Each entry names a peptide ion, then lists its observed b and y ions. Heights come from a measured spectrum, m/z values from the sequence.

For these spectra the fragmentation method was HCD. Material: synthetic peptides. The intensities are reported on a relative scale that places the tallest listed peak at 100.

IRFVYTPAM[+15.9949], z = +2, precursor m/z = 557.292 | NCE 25
```
[166.053,58%] <y1>
[237.090,8%] <y2>
[270.192,2%] <b2>
[334.143,99%] <y3>
[390.724,2%] <b6++>
[435.191,14%] <y4>
[439.250,2%] <b7++>
[474.769,2%] <b8++>
[516.329,9%] <b4>
[598.254,2%] <y5>
[679.393,21%] <b5>
[780.440,100%] <b6>
[948.530,58%] <b8>
```

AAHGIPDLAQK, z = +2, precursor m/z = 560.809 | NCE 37
```
[147.113,32%] <y1>
[275.171,23%] <y2>
[280.140,45%] <b3>
[331.666,3%] <b7++>
[337.162,100%] <b4>
[346.208,28%] <y3>
[388.208,3%] <b8++>
[450.246,64%] <b5>
[459.293,32%] <y4>
[489.772,18%] <y9++>
[574.320,3%] <y5>
[662.326,29%] <b7>
[671.372,69%] <y6>
[775.410,12%] <b8>
[784.456,9%] <y7>
[841.478,24%] <y8>
[846.447,4%] <b9>
```

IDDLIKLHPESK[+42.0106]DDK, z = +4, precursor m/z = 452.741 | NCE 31
```
[147.113,24%] <y1>
[229.118,11%] <b2>
[262.140,64%] <y2>
[344.145,53%] <b3>
[377.167,4%] <y3>
[430.703,100%] <y7++>
[457.229,14%] <b4>
[488.940,14%] <y12+++>
[499.233,17%] <y8++>
[527.282,14%] <y13+++>
[547.272,3%] <y4>
[555.775,7%] <y9++>
[565.625,73%] <y14+++>
[619.822,58%] <y10++>
[634.304,38%] <y5>
[676.364,52%] <y11++>
[698.408,12%] <b6>
[732.906,18%] <y12++>
[763.347,20%] <y6>
[860.400,84%] <y7>
[997.458,9%] <y8>
[1110.543,7%] <y9>
```

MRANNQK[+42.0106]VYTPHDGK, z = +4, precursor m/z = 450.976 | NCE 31
```
[147.113,11%] <y1>
[204.134,17%] <y2>
[228.614,3%] <y4++>
[237.118,20%] <b4++>
[277.140,14%] <y5++>
[288.149,12%] <b2>
[294.140,16%] <b5++>
[319.161,20%] <y3>
[327.664,5%] <y6++>
[359.186,4%] <b3>
[409.196,12%] <y7++>
[443.222,4%] <b7++>
[456.220,34%] <y4>
[458.730,5%] <y8++>
[473.229,30%] <b4>
[553.273,100%] <y5>
[587.272,29%] <b5>
[654.321,35%] <y6>
[715.330,45%] <b6>
[799.381,4%] <b13++>
[817.384,40%] <y7>
[916.452,5%] <y8>
```

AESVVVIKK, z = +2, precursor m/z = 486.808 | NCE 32
```
[147.113,10%] <y1>
[201.087,61%] <b2>
[275.208,30%] <y2>
[288.119,19%] <b3>
[293.718,3%] <y5++>
[386.768,10%] <y7++>
[387.187,4%] <b4>
[388.292,24%] <y3>
[451.289,5%] <y8++>
[487.360,27%] <y4>
[586.429,51%] <y5>
[685.497,19%] <y6>
[772.529,100%] <y7>
[901.572,7%] <y8>
```

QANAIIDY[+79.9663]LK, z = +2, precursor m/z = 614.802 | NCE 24
```
[147.113,5%] <y1>
[200.103,16%] <b2>
[260.197,4%] <y2>
[314.146,5%] <b3>
[385.183,10%] <b4>
[498.267,7%] <b5>
[503.227,9%] <y3>
[515.254,4%] <y8++>
[611.351,2%] <b6>
[618.253,40%] <y4>
[731.338,100%] <y5>
[844.422,40%] <y6>
[915.459,16%] <y7>
[1029.502,24%] <y8>
[1082.492,1%] <b9>
[1100.539,5%] <y9>
```

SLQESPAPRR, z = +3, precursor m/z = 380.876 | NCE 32
```
[175.119,33%] <y1>
[201.123,15%] <b2>
[214.640,5%] <y3++>
[250.159,4%] <y4++>
[298.685,39%] <y5++>
[342.201,79%] <y6++>
[406.722,40%] <y7++>
[428.273,10%] <y3>
[470.752,100%] <y8++>
[499.310,4%] <y4>
[527.294,13%] <y9++>
[596.363,17%] <y5>
[683.395,10%] <y6>
[812.437,3%] <y7>
```

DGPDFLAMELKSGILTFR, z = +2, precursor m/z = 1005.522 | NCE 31
```
[175.119,16%] <y1>
[270.108,14%] <b3>
[322.187,8%] <y2>
[385.135,19%] <b4>
[423.235,11%] <y3>
[532.204,32%] <b5>
[536.319,14%] <y4>
[645.288,19%] <b6>
[647.863,5%] <y11++>
[649.403,3%] <y5>
[683.382,16%] <y12++>
[706.425,22%] <y6>
[716.325,19%] <b7>
[739.924,16%] <y13++>
[793.457,54%] <y7>
[813.458,32%] <y14++>
[847.365,8%] <b8>
[919.498,22%] <y16++>
[921.552,46%] <y8>
[948.008,57%] <y17++>
[976.408,8%] <b9>
[1034.636,41%] <y9>
[1089.492,5%] <b10>
[1163.678,49%] <y10>
[1294.719,68%] <y11>
[1304.619,5%] <b12>
[1365.756,100%] <y12>
[1478.840,38%] <y13>
[1625.908,8%] <y14>
[1740.935,3%] <y15>
```

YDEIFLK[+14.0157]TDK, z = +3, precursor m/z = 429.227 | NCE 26
```
[147.113,6%] <y1>
[262.140,2%] <y2>
[279.098,10%] <b2>
[309.695,2%] <y5++>
[363.187,4%] <y3>
[383.229,14%] <y6++>
[408.140,3%] <b3>
[439.771,24%] <y7++>
[504.292,31%] <y8++>
[505.298,9%] <y4>
[561.806,100%] <y9++>
[618.382,14%] <y5>
[765.451,37%] <y6>
[878.535,10%] <y7>
```

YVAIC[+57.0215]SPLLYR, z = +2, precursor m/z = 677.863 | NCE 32
```
[175.119,8%] <y1>
[263.139,60%] <b2>
[331.205,3%] <y5++>
[334.176,45%] <b3>
[338.182,5%] <y2>
[447.260,2%] <b4>
[451.266,3%] <y3>
[454.737,5%] <y7++>
[661.403,29%] <y5>
[748.435,34%] <y6>
[908.466,100%] <y7>
[1021.550,40%] <y8>
[1092.587,96%] <y9>
[1191.655,4%] <y10>
```

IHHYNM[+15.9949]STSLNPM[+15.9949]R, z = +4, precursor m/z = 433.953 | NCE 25
```
[175.119,10%] <y1>
[210.107,51%] <y3++>
[251.150,11%] <b2>
[267.129,4%] <y4++>
[322.154,4%] <y2>
[333.161,3%] <b5++>
[388.209,6%] <b3>
[406.679,17%] <b6++>
[419.207,100%] <y3>
[450.195,19%] <b7++>
[500.719,10%] <b8++>
[520.231,2%] <b13+++>
[533.250,23%] <y4>
[544.235,35%] <b9++>
[551.273,3%] <b4>
[591.766,10%] <y10++>
[600.777,5%] <b10++>
[665.315,2%] <b5>
[812.351,6%] <b6>
[899.383,2%] <b7>
[921.446,2%] <y8>
[1087.463,6%] <b9>
```